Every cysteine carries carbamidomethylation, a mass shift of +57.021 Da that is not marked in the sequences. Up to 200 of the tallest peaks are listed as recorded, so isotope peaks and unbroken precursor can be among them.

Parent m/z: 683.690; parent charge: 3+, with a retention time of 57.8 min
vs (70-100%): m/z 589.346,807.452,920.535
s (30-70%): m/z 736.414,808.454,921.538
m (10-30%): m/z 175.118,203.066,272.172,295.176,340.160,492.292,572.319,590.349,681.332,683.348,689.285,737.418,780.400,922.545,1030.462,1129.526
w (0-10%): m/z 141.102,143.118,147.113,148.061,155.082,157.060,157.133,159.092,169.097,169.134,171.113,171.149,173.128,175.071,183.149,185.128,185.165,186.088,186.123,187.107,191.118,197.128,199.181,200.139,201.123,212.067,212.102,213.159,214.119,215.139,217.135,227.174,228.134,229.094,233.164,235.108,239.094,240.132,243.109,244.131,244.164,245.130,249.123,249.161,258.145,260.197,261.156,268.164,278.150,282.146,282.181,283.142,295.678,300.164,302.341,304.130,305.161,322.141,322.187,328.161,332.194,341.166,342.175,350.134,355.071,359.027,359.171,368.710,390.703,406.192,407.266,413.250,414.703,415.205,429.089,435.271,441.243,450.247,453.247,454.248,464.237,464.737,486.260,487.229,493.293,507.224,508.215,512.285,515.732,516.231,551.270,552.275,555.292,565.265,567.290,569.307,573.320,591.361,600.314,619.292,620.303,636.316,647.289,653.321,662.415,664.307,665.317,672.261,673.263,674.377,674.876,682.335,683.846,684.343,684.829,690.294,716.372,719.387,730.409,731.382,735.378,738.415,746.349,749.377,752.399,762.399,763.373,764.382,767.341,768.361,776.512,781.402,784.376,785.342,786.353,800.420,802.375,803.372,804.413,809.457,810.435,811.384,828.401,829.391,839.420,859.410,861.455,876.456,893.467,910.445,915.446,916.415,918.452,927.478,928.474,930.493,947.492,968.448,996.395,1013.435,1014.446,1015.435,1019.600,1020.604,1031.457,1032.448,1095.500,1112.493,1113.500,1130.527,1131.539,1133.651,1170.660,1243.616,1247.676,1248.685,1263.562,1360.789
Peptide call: SDFPNQINNVLAFPGIFR
Est. probability: 99%
Alternative assignments: none
Elemental formula: C95H141N25O26 | Backbone bonds with an ion: 14 of 17 | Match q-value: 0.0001
Ions assigned: internal-GI-CO = 143.118, internal-PG = 155.082, internal-LA-CO = 157.133, internal-GI = 171.113, a(2) = 175.071, y(1) = 175.118, internal-LA = 185.128, internal-VL-CO = 185.165, internal-NV-CO = 186.123, internal-IN-CO = 200.139, b(2) = 203.066, internal-PN = 212.102, internal-VL = 213.159, internal-NV = 214.119, internal-FP-CO = 217.135, internal-IN = 228.134, internal-NN = 229.094, internal-NQ = 243.109, internal-FP = 245.130, internal-PGI = 268.164, y(5)++ = 295.176, y(5)++ 13C = 295.678, y(2)-NH3 = 305.161, a(3) = 322.141, y(2) = 322.187, internal-NNV = 328.161, internal-LAF = 332.194, internal-PNQ = 340.160, internal-PNQ 13C = 341.166, internal-INN = 342.175, b(3) = 350.134, internal-FPN = 359.171, y(6)++ = 368.710, y(3) = 435.271, internal-INNV = 441.243, internal-PNQI = 453.247, internal-PNQI 13C = 454.248, internal-FPNQ = 487.229, y(4) = 492.292, y(4) 13C = 493.293, internal-PNQIN = 567.290, y(5)-NH3 = 572.319, y(5)-NH3 13C = 573.320, y(5) = 589.346, y(5) 13C = 590.349, b(6)-NH3 = 672.261, b(6)-NH3 13C = 673.263, internal-PNQINN = 681.332, internal-PNQINN 13C = 682.335, b(6) = 689.285, b(6) 13C = 690.294, y(6)-NH3 = 719.387, y(6) = 736.414, y(6) 13C = 737.418, y(6) 13C2 = 738.415, b(7)-NH3 = 785.342, b(7)-NH3 13C = 786.353, b(7) = 802.375, b(7) 13C = 803.372, y(7) = 807.452, y(7) 13C = 808.454, y(7) 13C2 = 809.457, b(8) = 916.415, y(8) = 920.535, y(8) 13C = 921.538, y(8) 13C2 = 922.545, b(9)-NH3 = 1013.435, b(9)-NH3 13C = 1014.446, y(9) = 1019.600, y(9) 13C = 1020.604, b(9) = 1030.462, b(9) 13C = 1031.457, b(10)-NH3 = 1112.493, b(10)-NH3 13C = 1113.500, b(10) = 1129.526, b(10) 13C = 1130.527, b(10) 13C2 = 1131.539, y(10) = 1133.651

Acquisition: Protease for the digest: trypsin.